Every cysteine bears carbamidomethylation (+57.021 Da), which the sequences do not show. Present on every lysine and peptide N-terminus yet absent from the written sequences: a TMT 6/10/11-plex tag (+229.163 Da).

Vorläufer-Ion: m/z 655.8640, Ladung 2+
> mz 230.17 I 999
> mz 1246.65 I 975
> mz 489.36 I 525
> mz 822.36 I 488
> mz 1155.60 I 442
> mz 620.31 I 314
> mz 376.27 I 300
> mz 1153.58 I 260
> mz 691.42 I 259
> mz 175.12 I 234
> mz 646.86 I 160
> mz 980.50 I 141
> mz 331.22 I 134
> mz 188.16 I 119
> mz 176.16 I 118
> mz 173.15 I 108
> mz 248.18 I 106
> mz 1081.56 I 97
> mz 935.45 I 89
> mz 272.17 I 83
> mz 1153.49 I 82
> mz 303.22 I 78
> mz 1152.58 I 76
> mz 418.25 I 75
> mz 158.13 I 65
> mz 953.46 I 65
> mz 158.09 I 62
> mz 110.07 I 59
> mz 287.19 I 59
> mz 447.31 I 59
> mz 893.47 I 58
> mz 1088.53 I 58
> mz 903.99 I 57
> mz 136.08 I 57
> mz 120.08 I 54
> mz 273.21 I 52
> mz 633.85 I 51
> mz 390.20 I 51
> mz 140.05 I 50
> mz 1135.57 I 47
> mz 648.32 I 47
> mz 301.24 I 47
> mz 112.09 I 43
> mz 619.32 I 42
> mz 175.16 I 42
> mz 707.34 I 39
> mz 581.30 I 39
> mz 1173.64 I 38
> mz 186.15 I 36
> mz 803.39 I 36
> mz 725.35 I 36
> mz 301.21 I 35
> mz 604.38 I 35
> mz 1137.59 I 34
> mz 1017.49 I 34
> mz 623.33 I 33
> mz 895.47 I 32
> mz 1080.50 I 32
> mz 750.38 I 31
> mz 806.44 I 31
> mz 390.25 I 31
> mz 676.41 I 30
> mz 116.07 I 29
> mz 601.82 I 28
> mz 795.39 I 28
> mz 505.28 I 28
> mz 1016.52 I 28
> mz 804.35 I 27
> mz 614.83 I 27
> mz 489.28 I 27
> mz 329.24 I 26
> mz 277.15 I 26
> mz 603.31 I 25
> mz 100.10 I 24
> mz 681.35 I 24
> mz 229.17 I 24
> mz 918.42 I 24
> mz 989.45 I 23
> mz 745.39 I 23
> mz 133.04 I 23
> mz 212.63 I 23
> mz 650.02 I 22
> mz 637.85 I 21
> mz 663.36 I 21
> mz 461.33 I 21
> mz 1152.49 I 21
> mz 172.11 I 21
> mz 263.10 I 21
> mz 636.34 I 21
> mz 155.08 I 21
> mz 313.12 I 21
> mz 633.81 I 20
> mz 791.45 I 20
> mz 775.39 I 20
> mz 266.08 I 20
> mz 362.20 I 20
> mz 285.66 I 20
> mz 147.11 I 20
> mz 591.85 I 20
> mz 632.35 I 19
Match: TSSDSDLK
Confidence: 99%
Close rivals: nothing close
Elemental formula: C49[13C]8H97N11[15N]2O21 | Theoretical neutral mass: 1309.7131 Da | Mass error: +0.3 ppm | Protein match: SEA domain-containing protein (NEMVEDRAFT_v1g246998, A7SRT5) | Species: Nematostella vectensis | Neutral mass: 1309.713 Da | Residues whose order the peaks leave open: none
Interpreted peaks:
  230.17 cleaved tag
  303.22 a1
  331.22 b1
  376.27 y1
  390.25 a2
  418.25 b2
  489.36 y2
  505.28 b3
  604.38 y3
  620.31 b4
  646.86 precursor-H2O^2
  691.42 y4
  707.34 b5
  804.35 b6-H2O
  806.44 y5
  822.36 b6
  893.47 y6
  935.45 b7
  980.50 y7

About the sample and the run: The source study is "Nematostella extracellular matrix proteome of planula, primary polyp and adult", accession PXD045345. Organism: Nematostella vectensis. Experimental condition: material: decellularized mesoglea (extracellular matrix). The peptides come from proteins digested with trypsin. Analysis was carried out on Q Exactive.